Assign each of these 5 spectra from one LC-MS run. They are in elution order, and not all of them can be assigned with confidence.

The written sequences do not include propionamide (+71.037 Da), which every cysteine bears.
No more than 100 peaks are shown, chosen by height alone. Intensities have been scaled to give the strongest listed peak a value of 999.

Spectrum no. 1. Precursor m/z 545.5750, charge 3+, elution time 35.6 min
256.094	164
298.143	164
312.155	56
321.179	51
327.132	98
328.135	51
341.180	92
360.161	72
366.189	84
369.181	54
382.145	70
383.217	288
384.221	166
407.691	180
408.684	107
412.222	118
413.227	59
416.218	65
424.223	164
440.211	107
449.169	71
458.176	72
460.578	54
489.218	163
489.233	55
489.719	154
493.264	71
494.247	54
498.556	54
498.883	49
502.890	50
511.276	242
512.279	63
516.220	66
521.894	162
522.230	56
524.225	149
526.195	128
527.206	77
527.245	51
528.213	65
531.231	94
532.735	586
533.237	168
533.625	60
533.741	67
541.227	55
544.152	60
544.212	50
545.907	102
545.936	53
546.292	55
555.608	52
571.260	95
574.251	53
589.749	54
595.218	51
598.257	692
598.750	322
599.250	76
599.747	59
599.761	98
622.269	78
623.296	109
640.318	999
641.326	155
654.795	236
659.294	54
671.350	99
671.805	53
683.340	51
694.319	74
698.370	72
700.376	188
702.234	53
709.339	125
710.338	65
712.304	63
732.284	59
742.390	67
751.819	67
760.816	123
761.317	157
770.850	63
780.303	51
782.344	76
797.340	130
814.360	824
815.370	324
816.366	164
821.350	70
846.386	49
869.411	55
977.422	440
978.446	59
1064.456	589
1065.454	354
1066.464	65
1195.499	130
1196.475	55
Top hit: AAS[-18.0106]DLMSYCEQHAR - 0.70 or AASD[-18.0106]LMSYCEQHAR - 0.20
Same sequence; the site is what is uncertain.
Peak identities, assuming the first:
| m/z | ion |
|---|---|
| 256.094 | AS[-18.0106]D internal |
| 298.143 | S[-18.0106]DL internal |
| 312.155 | y5-NH3++ |
| 327.132 | b4+ |
| 360.161 | DLM internal |
| 366.189 | y3-NH3+ |
| 369.181 | AS[-18.0106]DL internal |
| 382.145 | MSY internal |
| 383.217 | y3+ |
| 407.691 | y6++ |
| 412.222 | a5+ |
| 413.227 | a5+ isotope |
| 440.211 | b5+ |
| 489.218 | y7++ |
| 489.719 | y7++ isotope |
| 493.264 | y4-H2O+ |
| 494.247 | y4-NH3+ |
| 511.276 | y4+ |
| 512.279 | y4+ isotope |
| 521.894 | y13+++ |
| 522.230 | y13+++ isotope |
| 524.225 | y8-NH3++ |
| 532.735 | y8++ |
| 533.237 | y8++ isotope |
| 533.741 | y8++ 2nd isotope |
| 571.260 | b6+ |
| 589.749 | y9-NH3++ |
| 595.218 | YCEQ internal |
| 598.257 | y9++ |
| 623.296 | y5-NH3+ |
| 640.318 | y5+ |
| 641.326 | y5+ isotope |
| 654.795 | y10++ |
| 712.304 | y11++ |
| 782.344 | y13++ |
| 797.340 | y6-NH3+ |
| 814.360 | y6+ |
| 815.370 | y6+ isotope |
| 816.366 | y6+ 2nd isotope |
| 821.350 | b8+ |
| 977.422 | y7+ |
| 1064.456 | y8+ |
| 1065.454 | y8+ isotope |
| 1066.464 | y8+ 2nd isotope |
| 1195.499 | y9+ |

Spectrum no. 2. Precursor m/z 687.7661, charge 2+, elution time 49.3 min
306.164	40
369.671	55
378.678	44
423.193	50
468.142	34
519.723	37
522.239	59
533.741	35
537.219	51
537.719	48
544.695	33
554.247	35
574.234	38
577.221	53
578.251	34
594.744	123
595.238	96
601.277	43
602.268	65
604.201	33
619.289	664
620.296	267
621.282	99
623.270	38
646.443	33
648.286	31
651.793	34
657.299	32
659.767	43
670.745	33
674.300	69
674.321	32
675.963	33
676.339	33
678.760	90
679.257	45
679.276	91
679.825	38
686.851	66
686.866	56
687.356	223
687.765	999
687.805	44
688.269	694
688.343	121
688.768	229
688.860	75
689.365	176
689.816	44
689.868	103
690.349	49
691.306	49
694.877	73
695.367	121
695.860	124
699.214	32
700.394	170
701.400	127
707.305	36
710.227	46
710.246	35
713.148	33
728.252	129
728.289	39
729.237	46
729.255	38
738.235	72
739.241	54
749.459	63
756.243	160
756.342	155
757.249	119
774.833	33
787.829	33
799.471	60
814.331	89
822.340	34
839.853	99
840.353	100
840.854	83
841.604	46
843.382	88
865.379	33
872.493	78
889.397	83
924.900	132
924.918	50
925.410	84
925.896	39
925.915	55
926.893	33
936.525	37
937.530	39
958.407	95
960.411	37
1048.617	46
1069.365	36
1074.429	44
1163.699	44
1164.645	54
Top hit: GEDDDSHPSEMR - 0.99
Peak identities:
| m/z | ion |
|---|---|
| 306.164 | y2+ |
| 369.671 | y6-H2O++ |
| 378.678 | y6++ |
| 522.239 | y4+ |
| 537.219 | y9++ |
| 537.719 | y9++ isotope |
| 594.744 | y10++ |
| 601.277 | y5-H2O+ |
| 602.268 | y5-NH3+ |
| 619.289 | y5+ |
| 620.296 | y5+ isotope |
| 678.760 | precursor-H2O++ |
| 679.257 | precursor-H2O++ isotope |
| 687.765 | precursor++ |
| 688.269 | precursor++ isotope |
| 688.768 | precursor++ 2nd isotope |
| 728.252 | a7+ |
| 729.255 | a7+ isotope |
| 738.235 | b7-H2O+ |
| 739.241 | b7-H2O+ isotope |
| 756.243 | b7+ |
| 756.342 | y6+ |
| 757.249 | b7+ isotope |
| 843.382 | y7+ |
| 958.407 | y8+ |
| 1069.365 | b10+ |

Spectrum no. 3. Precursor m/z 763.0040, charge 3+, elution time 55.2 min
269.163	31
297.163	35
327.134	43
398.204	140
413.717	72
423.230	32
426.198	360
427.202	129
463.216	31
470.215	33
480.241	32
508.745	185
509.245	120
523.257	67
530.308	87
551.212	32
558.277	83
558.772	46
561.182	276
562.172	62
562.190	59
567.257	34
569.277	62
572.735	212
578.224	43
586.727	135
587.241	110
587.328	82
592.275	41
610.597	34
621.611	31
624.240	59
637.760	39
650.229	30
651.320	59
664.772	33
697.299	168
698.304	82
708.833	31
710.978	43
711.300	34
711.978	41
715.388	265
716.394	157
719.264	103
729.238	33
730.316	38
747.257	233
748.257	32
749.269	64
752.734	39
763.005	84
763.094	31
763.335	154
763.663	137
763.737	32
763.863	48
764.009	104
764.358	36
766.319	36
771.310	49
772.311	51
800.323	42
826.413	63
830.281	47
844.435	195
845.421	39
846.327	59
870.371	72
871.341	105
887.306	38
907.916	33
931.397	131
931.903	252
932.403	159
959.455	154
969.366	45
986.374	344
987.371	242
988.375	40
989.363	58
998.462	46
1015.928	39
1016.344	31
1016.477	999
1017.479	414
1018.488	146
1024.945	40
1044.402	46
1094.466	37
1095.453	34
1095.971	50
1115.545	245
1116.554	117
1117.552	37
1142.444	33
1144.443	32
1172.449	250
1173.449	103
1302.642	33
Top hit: VGT[-18.0106]GEPCCDWVGDEGAGHFVK - 0.55 or VGTGE[-18.0106]PCCDWVGDEGAGHFVK - 0.30
Same sequence; the site is what is uncertain.
Peak identities, assuming the first:
| m/z | ion |
|---|---|
| 398.204 | a5+ |
| 413.717 | y8-H2O++ |
| 426.198 | b5+ |
| 427.202 | b5+ isotope |
| 480.241 | y9++ |
| 508.745 | y10++ |
| 509.245 | y10++ isotope |
| 523.257 | b6+ |
| 530.308 | y4+ |
| 558.277 | y11++ |
| 561.182 | PCCD internal |
| 562.190 | PCCD internal isotope |
| 587.328 | y5+ |
| 651.320 | y12++ |
| 697.299 | b7+ |
| 698.304 | b7+ isotope |
| 708.833 | y13++ |
| 715.388 | y7+ |
| 716.394 | y7+ isotope |
| 747.257 | PCCDW internal |
| 748.257 | PCCDW internal isotope |
| 763.005 | precursor+++ |
| 763.335 | precursor+++ isotope |
| 763.663 | precursor+++ 2nd isotope |
| 826.413 | y8-H2O+ |
| 844.435 | y8+ |
| 846.327 | PCCDWV internal |
| 871.341 | b8+ |
| 931.397 | y16++ |
| 931.903 | y16++ isotope |
| 932.403 | y16++ 2nd isotope |
| 959.455 | y9+ |
| 986.374 | b9+ |
| 987.371 | b9+ isotope |
| 988.375 | b9+ 2nd isotope |
| 998.462 | y10-H2O+ |
| 1015.928 | y18-NH3++ |
| 1016.477 | y10+ |
| 1017.479 | y10+ isotope |
| 1018.488 | y10+ 2nd isotope |
| 1094.466 | y20++ |
| 1115.545 | y11+ |
| 1116.554 | y11+ isotope |
| 1117.552 | y11+ 2nd isotope |
| 1172.449 | b10+ |
| 1173.449 | b10+ isotope |

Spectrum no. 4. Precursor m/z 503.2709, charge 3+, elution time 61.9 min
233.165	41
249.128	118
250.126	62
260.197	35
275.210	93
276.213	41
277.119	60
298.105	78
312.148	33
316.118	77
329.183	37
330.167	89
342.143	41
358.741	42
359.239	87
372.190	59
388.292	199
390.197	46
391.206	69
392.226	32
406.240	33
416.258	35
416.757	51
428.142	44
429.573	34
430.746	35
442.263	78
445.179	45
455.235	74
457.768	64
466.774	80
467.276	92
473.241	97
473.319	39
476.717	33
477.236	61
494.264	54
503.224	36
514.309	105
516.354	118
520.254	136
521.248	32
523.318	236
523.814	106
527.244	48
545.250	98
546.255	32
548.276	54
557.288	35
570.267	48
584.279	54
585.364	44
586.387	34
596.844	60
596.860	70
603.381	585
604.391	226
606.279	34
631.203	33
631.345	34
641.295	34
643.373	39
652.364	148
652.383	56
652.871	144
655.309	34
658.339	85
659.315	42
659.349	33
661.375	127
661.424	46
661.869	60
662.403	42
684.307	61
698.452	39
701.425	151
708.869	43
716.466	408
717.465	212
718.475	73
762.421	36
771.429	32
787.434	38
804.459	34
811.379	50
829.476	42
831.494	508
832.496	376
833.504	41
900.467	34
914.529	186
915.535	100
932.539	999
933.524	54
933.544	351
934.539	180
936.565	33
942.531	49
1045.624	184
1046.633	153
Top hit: GEEFLTDLSQLKK - 0.99
Peak identities:
| m/z | ion |
|---|---|
| 275.210 | y2+ |
| 276.213 | y2+ isotope |
| 277.119 | EF internal |
| 298.105 | b3-H2O+ |
| 316.118 | b3+ |
| 329.183 | LSQ internal |
| 330.167 | LTD internal |
| 358.741 | y6++ |
| 388.292 | y3+ |
| 416.258 | y7++ |
| 442.263 | LSQL internal |
| 445.179 | b4-H2O+ |
| 457.768 | y8-H2O++ |
| 466.774 | y8++ |
| 467.276 | y8++ isotope |
| 477.236 | FLTD internal |
| 514.309 | y9-H2O++ |
| 516.354 | y4+ |
| 523.318 | y9++ |
| 585.364 | y5-H2O+ |
| 596.844 | y10++ |
| 603.381 | y5+ |
| 652.364 | y11-H2O++ |
| 652.871 | y11-H2O++ isotope |
| 659.315 | b6-H2O+ |
| 661.375 | y11++ |
| 698.452 | y6-H2O+ |
| 716.466 | y6+ |
| 717.465 | y6+ isotope |
| 718.475 | y6+ 2nd isotope |
| 831.494 | y7+ |
| 832.496 | y7+ isotope |
| 833.504 | y7+ 2nd isotope |
| 914.529 | y8-H2O+ |
| 915.535 | y8-H2O+ isotope |
| 932.539 | y8+ |
| 933.544 | y8+ isotope |
| 1045.624 | y9+ |
| 1046.633 | y9+ isotope |

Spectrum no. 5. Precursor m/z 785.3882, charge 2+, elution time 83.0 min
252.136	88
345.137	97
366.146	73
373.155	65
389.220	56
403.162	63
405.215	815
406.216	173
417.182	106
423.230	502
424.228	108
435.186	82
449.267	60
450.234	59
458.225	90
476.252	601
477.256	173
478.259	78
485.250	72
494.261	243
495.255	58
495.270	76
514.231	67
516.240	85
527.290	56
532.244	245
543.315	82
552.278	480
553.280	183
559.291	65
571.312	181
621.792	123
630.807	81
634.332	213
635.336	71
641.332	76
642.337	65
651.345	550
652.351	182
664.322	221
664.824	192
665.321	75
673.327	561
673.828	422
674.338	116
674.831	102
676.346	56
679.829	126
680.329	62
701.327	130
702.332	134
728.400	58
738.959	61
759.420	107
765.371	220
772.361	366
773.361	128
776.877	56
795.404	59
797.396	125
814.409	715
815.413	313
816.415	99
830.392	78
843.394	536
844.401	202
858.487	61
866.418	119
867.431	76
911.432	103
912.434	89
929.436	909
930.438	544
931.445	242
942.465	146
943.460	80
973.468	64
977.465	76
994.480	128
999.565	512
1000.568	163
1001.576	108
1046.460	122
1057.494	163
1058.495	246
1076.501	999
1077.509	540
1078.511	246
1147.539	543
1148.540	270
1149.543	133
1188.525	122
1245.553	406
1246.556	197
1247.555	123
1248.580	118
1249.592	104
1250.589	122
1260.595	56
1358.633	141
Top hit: [-18.0106]-ELPTAFDYVEFTR - 0.75
Peak identities:
| m/z | ion |
|---|---|
| 405.215 | b4-H2O+ |
| 406.216 | b4-H2O+ isotope |
| 423.230 | b4+ |
| 435.186 | TAFD internal |
| 476.252 | b5-H2O+ |
| 477.256 | b5-H2O+ isotope |
| 478.259 | b5-H2O+ 2nd isotope |
| 494.261 | b5+ |
| 532.244 | PTAFD internal |
| 552.278 | y4+ |
| 553.280 | y4+ isotope |
| 641.332 | b6+ |
| 642.337 | b6+ isotope |
| 651.345 | y5+ |
| 652.351 | y5+ isotope |
| 664.322 | y11-H2O++ |
| 664.824 | y11-H2O++ isotope |
| 665.321 | y11-H2O++ 2nd isotope |
| 673.327 | y11++ |
| 673.828 | y11++ isotope |
| 776.877 | precursor-NH3++ |
| 814.409 | y6+ |
| 815.413 | y6+ isotope |
| 816.415 | y6+ 2nd isotope |
| 911.432 | y7-H2O+ |
| 912.434 | y7-H2O+ isotope |
| 929.436 | y7+ |
| 930.438 | y7+ isotope |
| 931.445 | y7+ 2nd isotope |
| 1058.495 | y8-H2O+ |
| 1076.501 | y8+ |
| 1077.509 | y8+ isotope |
| 1078.511 | y8+ 2nd isotope |
| 1147.539 | b10+ |
| 1148.540 | b10+ isotope |
| 1149.543 | b10+ 2nd isotope |
| 1248.580 | y10+ |
| 1249.592 | y10+ isotope |
| 1250.589 | y10+ 2nd isotope |

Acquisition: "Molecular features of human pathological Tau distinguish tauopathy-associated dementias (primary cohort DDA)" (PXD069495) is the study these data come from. The material is from Homo sapiens. The sample: material: cerebral cortex; clinical group: Alzheimer disease; extract: sarkosyl-insoluble fraction. The sample was digested using trypsin. The experiment used timsTOF Pro as its mass spectrometer.